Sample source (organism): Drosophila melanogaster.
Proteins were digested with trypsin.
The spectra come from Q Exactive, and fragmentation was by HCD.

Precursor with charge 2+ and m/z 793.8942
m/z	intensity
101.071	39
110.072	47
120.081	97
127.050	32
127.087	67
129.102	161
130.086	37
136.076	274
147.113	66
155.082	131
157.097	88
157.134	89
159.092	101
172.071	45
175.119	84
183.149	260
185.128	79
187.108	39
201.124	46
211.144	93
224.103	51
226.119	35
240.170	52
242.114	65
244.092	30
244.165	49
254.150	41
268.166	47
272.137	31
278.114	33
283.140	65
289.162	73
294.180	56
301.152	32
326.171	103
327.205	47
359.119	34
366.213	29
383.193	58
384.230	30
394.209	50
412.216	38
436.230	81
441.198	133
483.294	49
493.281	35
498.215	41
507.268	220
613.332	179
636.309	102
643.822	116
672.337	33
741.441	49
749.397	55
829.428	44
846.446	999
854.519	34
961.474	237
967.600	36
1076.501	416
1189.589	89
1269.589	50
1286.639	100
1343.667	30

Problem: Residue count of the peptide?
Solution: 15 amino acid residues.

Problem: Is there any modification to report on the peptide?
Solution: None.

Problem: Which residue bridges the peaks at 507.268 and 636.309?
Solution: The gap amounts to 129.041; the matching residue is glutamate (E) at residue mass 129.043.

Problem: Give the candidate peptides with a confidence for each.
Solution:
- VGSGPIDDPLEAFNR	99%

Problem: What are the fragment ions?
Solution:
175.12 → y1
289.16 → y2
436.23 → y3
507.27 → y4
636.31 → y5
749.40 → y6
846.45 → y7
961.47 → y8
1076.50 → y9
1189.59 → y10
1286.64 → y11
643.82 → y11^2+
1343.67 → y12
672.34 → y12^2+
157.10 → b2
301.15 → b4
272.14 → y2-NH3
829.43 → y7-NH3
226.12 → b3-H2O
283.14 → b4-H2O
493.28 → b6-H2O
129.10 → a2
127.09 → int GP-CO
155.08 → int GP
183.15 → int PI-CO
211.14 → int PI
224.10 → int SGP-H2O
242.11 → int SGP
268.17 → int GPI
326.17 → int PID
383.19 → int GPID
441.20 → int PIDD
120.08 → imm(F)

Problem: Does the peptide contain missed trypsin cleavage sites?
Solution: None present.

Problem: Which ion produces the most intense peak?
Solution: That's y7 at m/z 846.446, in other words the last 7 residues (PLEAFNR), charge 1+.

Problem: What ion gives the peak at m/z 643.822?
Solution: The identity of the m/z 643.822 peak is y11^2+: the last 11 residues (PIDDPLEAFNR), charge 2+.